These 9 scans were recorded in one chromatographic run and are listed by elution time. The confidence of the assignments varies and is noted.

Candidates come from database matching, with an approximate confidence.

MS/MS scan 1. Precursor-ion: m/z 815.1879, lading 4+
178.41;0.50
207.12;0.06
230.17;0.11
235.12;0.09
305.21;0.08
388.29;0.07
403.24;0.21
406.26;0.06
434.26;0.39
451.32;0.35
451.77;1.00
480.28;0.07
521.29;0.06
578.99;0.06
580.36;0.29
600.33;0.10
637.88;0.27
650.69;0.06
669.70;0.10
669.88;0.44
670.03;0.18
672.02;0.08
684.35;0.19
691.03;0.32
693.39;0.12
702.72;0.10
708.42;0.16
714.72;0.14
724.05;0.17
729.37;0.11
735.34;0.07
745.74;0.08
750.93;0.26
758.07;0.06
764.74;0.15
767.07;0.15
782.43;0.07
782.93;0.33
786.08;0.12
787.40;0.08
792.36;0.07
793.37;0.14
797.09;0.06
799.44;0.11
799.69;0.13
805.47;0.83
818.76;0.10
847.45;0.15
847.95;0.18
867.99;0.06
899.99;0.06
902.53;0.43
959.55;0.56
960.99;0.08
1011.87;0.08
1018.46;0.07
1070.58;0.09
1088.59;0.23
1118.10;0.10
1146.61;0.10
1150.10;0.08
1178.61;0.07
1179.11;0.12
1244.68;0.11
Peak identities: 451.32 is y1 +K[TMTpro]; 580.36 is y2 +E; 708.42 is y3 +Q; 805.47 is y4 +P; 403.24 is y4 2+; 902.53 is y5 +P; 451.77 is y5 2+; 959.55 is y6 +G; 480.28 is y6 2+; 1088.59 is y7 +E; 1244.68 is y9 +GV; 847.45 is y13 2+; 434.26 is b1 +[TMTpro]-E; 793.37 is b4 +PM[Oxidation]D; 669.88 is b6 2+ +LK[TMTpro]; 782.93 is b8 2+ +PE; 899.99 is b10 2+ +PH; 600.33 is b10 3+; 672.02 is b12 3+ +SQ; 691.03 is b13 3+ +G; 724.05 is b14 3+ +V; 1150.10 is b15 2+ +E; 767.07 is b15 3+; 1178.61 is b16 2+ +G; 786.08 is b16 3+; 1070.58 is y7-H2O; 729.37 is b4-CH4SO; 406.26 is a1; 207.12 is internal PH-CO; 235.12 is internal PH; 305.21 is tag ion; 847.95 is y13 2+ 13C; 1179.11 is b16 2+ 13C
Candidate peptides:
* [TMTpro]-EPM[Oxidation]DLK[TMTpro]PEPHSQGVEGPPQEK[TMTpro]	very high
Explained intensity: 68%
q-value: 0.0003
Species: Homo sapiens

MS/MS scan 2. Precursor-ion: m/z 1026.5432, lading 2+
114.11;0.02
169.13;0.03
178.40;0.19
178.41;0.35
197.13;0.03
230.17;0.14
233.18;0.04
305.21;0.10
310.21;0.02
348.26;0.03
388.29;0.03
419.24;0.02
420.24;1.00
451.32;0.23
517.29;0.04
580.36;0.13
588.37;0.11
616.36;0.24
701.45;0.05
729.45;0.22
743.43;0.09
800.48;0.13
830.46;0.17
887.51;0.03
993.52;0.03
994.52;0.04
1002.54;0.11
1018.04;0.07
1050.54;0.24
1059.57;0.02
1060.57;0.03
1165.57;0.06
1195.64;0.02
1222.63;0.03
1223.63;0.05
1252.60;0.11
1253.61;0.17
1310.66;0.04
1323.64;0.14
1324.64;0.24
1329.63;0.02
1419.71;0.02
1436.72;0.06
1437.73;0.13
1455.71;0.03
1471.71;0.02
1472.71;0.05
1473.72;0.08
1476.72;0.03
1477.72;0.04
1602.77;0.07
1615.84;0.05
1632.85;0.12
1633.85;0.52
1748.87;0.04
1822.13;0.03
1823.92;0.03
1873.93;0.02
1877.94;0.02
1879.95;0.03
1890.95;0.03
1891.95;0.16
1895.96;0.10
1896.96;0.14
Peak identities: 451.32 is y1 +K[TMTpro]; 580.36 is y2 +E; 743.43 is y3 +Y; 830.46 is y4 +S; 993.52 is y5 +Y; 1050.54 is y6 +G; 1165.57 is y7 +D; 1252.60 is y8 +S; 1323.64 is y9 +A; 1436.72 is y10 +I; 1632.85 is y12 +PV; 420.24 is b1 +[TMTpro]-D; 517.29 is b2 +P; 616.36 is b3 +V; 729.45 is b4 +I; 800.48 is b5 +A; 887.51 is b6 +S; 1002.54 is b7 +D; 1059.57 is b8 +G; 1222.63 is b9 +Y; 1472.71 is b11 +SY; 1419.71 is y10-NH3; 588.37 is a3; 701.45 is a4; 169.13 is internal PV-CO; 197.13 is internal PV; 310.21 is internal PVI; 305.21 is tag ion; 994.52 is y5 13C; 1060.57 is b8 13C; 1253.61 is y8 13C; 1473.72 is b11 13C
Candidate peptides:
* [TMTpro]-DPVIASDGYSYEK[TMTpro]	very high
Explained intensity: 59%
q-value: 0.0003
Species: Homo sapiens

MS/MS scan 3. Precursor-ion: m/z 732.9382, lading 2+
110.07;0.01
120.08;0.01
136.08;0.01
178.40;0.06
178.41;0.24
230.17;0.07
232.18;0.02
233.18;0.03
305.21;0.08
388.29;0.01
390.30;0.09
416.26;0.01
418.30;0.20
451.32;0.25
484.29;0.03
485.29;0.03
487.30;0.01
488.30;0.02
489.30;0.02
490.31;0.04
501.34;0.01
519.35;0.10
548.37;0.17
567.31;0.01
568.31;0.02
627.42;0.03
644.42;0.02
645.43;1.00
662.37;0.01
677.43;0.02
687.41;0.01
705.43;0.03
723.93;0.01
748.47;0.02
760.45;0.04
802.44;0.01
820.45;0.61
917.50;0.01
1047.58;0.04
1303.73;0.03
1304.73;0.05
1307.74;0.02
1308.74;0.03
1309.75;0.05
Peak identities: 451.32 is y1 +K[TMTpro]; 548.37 is y2 +P; 645.43 is y3 +P; 760.45 is y4 +D; 1047.58 is y6 +TW; 418.30 is b1 +[TMTpro]-I; 519.35 is b2 +T; 705.43 is b3 +W; 820.45 is b4 +D; 917.50 is b5 +P; 627.42 is y3-H2O; 501.34 is b2-H2O; 687.41 is b3-H2O; 802.44 is b4-H2O; 390.30 is a1; 677.43 is a3; 723.93 is parent-H2O 2+; 305.21 is tag ion
Candidate peptides:
* [TMTpro]-ITWDPPK[TMTpro]	low
* [TMTpro]-LTWDPPK[TMTpro]	low

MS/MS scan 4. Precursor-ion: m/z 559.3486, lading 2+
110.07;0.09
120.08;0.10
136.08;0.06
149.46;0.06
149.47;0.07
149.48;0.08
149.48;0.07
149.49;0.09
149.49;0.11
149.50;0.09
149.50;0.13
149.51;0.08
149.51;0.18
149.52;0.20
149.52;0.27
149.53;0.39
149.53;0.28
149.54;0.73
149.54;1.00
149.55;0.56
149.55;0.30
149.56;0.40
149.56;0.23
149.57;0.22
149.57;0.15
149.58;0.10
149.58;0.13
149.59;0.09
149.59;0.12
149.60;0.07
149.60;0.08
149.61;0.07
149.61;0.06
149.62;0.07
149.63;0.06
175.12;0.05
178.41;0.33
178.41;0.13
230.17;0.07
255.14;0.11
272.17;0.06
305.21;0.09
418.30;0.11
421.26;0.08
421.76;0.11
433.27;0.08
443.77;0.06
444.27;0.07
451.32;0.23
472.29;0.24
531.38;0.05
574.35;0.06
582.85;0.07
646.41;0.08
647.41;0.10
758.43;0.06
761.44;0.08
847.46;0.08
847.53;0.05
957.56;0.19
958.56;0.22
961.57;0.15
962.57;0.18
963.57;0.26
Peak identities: 175.12 is y1 +R; 272.17 is y2 +P; 472.29 is y4 +SL; 418.30 is b1 +[TMTpro]-L; 531.38 is b2 +L; 646.41 is b3 +D; 255.14 is y2-NH3; 305.21 is tag ion
Candidate peptides:
* [TMTpro]-LLDSLPR	high
Explained intensity: 8%
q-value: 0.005
Species: Homo sapiens

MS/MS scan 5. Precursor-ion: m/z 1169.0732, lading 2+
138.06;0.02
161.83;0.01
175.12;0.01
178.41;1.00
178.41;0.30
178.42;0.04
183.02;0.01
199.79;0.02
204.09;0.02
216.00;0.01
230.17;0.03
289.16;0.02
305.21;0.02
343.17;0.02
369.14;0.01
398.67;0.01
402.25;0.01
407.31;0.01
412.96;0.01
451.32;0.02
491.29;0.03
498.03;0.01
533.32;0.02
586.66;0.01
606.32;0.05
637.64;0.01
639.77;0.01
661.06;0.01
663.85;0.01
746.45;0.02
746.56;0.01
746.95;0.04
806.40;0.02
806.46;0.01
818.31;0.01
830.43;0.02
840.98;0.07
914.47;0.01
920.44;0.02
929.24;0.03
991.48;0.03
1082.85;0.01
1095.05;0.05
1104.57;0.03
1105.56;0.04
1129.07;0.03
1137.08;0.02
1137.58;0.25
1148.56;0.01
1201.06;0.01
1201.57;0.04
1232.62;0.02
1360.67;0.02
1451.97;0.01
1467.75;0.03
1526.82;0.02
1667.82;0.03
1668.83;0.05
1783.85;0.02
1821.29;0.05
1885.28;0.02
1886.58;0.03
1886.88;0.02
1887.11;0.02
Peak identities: 175.12 is y1 +R; 289.16 is y3 +GG; 402.25 is y4 +L; 830.43 is y8; 491.29 is b1 +[TMTpro]-W; 606.32 is b2 +D; 806.40 is b4 +AE; 920.44 is b5 +N; 991.48 is b6 +A; 1104.57 is b7 +I; 1232.62 is b8 +Q; 1467.75 is y14-CH4SO; 1667.82 is y16-CH4SO; 1137.08 is parent-CH4SO 2+; 305.21 is tag ion; 1105.56 is b7 13C; 1668.83 is y16-CH4SO 13C
Candidate peptides:
* [TMTpro]-WDAENAIQQM[Oxidation]GGQWLGGR	high
Explained intensity: 16%
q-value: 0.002
Species: Homo sapiens

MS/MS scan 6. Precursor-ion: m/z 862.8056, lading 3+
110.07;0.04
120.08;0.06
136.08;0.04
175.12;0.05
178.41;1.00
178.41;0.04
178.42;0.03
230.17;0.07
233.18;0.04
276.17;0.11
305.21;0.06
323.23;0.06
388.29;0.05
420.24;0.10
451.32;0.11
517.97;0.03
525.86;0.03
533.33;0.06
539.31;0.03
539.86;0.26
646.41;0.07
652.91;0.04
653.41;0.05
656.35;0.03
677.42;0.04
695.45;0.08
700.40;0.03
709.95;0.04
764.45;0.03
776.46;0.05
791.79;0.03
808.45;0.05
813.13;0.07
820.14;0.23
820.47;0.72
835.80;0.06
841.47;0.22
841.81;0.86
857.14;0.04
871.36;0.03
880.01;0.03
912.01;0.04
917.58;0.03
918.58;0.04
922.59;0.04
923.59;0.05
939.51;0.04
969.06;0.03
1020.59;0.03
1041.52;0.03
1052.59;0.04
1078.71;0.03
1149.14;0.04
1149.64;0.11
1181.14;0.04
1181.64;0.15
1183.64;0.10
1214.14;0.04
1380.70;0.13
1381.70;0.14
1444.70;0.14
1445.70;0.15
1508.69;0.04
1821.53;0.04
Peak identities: 175.12 is y1 +R; 276.17 is y2 +T; 1508.69 is y12; 420.24 is b1 +[TMTpro]-D; 533.33 is b2 +I; 646.41 is b3 +L; 1078.71 is b4 +K[TMTpro]; 539.86 is b4 2+; 652.91 is b6 2+ +PE; 912.01 is b10 2+; 700.40 is y6-CH4SO; 1444.70 is y12-CH4SO; 841.47 is parent-CH4SO 3+; 857.14 is parent-NH3 3+; 305.21 is tag ion; 653.41 is b6 2+ 13C; 1445.70 is y12-CH4SO 13C
Candidate peptides:
* [TMTpro]-DILK[TMTpro]PEIM[Oxidation]EEIVM[Oxidation]ETR	high
Explained intensity: 23%
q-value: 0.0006
Species: Homo sapiens

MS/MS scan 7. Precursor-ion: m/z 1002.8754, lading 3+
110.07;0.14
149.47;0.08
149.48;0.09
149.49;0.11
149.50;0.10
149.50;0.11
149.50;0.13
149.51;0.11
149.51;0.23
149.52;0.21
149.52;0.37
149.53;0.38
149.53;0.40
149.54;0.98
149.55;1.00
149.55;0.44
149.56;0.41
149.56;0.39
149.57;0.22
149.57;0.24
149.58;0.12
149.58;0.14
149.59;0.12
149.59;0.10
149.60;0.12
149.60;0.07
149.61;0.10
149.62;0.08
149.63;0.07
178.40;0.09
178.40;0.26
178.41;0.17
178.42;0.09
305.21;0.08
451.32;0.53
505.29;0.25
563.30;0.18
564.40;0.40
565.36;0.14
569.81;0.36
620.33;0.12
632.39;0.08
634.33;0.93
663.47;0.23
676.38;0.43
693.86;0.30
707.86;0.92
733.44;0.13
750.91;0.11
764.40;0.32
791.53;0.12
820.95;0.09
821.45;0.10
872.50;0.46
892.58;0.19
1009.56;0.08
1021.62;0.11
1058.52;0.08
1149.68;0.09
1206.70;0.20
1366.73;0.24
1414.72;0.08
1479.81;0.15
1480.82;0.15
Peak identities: 451.32 is y1 +K[TMTpro]; 564.40 is y2 +L; 663.47 is y3 +V; 791.53 is y4 +Q; 892.58 is y5 +T; 1021.62 is y6 +E; 1149.68 is y8 +GA; 1206.70 is y9 +G; 1366.73 is y10 +C[Carbamidomethyl]; 1479.81 is y11 +L; 563.30 is b2 +[TMTpro]-EE; 676.38 is b3 +I; 872.50 is b5 +PV; 1009.56 is b6 +H; 505.29 is b6 2+; 569.81 is b7 2+ +E; 634.33 is b8 2+ +E; 1414.72 is b9 +F; 707.86 is b9 2+; 764.40 is b10 2+ +I; 820.95 is b11 2+ +L; 110.07 is imm H; 305.21 is tag ion; 821.45 is b11 2+ 13C; 1480.82 is y11 13C
Candidate peptides:
* [TMTpro]-EEIPVHEEFILC[Carbamidomethyl]GGAETQVLK[TMTpro]	very high
Explained intensity: 45%
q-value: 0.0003
Species: Homo sapiens

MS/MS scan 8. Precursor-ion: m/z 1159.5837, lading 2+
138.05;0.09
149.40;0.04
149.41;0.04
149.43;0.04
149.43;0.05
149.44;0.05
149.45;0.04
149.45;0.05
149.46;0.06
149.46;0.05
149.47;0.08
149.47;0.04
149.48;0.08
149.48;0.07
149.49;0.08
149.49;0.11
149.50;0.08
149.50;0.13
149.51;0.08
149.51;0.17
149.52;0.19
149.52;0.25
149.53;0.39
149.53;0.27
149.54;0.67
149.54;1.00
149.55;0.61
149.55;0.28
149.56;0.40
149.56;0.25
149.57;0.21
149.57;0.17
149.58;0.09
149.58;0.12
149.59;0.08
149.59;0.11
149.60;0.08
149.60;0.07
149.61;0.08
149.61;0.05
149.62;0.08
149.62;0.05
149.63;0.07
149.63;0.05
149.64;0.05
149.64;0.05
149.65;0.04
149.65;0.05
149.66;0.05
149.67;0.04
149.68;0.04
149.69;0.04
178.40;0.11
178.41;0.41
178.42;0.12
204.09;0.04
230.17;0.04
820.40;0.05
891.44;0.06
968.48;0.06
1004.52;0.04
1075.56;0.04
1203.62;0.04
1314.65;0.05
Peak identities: 968.48 is y8; 1314.65 is y11 +AQF; 820.40 is b4; 891.44 is b5 +A; 1004.52 is b6 +I; 1075.56 is b7 +A; 1203.62 is b8 +Q
Candidate peptides:
* [TMTpro]-EQEEAIAQFPYVEFTGR	high
Explained intensity: 4%
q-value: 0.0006
Species: Homo sapiens

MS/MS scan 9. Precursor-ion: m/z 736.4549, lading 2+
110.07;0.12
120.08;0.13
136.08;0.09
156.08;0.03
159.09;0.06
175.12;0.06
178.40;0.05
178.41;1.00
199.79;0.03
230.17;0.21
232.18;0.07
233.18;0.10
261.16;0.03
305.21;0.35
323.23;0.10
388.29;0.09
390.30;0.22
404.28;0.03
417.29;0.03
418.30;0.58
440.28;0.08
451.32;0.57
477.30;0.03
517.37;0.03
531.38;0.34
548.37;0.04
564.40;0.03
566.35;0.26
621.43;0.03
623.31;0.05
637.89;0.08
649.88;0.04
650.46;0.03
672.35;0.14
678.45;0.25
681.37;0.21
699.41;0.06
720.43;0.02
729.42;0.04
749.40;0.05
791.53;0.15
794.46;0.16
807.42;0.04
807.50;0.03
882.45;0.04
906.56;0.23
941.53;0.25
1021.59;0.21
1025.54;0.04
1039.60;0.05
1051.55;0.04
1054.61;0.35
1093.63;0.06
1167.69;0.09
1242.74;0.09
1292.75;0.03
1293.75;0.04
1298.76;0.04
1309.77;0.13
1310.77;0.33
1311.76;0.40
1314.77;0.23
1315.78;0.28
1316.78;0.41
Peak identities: 451.32 is y1 +K[TMTpro]; 566.35 is y2 +D; 681.37 is y3 +D; 794.46 is y4 +L; 941.53 is y5 +F; 1054.61 is y6 +L; 418.30 is b1 +[TMTpro]-I; 531.38 is b2 +L; 678.45 is b3 +F; 791.53 is b4 +L; 906.56 is b5 +D; 1021.59 is b6 +D; 390.30 is a1; 650.46 is a3; 261.16 is internal LF; 120.08 is imm F; 305.21 is tag ion
Candidate peptides:
* [TMTpro]-ILFLDDK[TMTpro]	very high
Explained intensity: 46%
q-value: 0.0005
Species: Homo sapiens

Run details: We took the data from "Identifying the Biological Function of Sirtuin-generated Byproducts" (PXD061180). In terms of species, the sample is from Homo sapiens. Experimental condition: strain: HCT116; material: cell lysate; extract: soluble fraction after 48-58 °C heat gradient; multiplexed treatments: water control, O-acetyl-ADP-ribose, ADP-ribose, nicotinamide, NAD, AMP (1 mM each). Proteins were digested with trypsin. Setup: Orbitrap Fusion Lumos, HCD.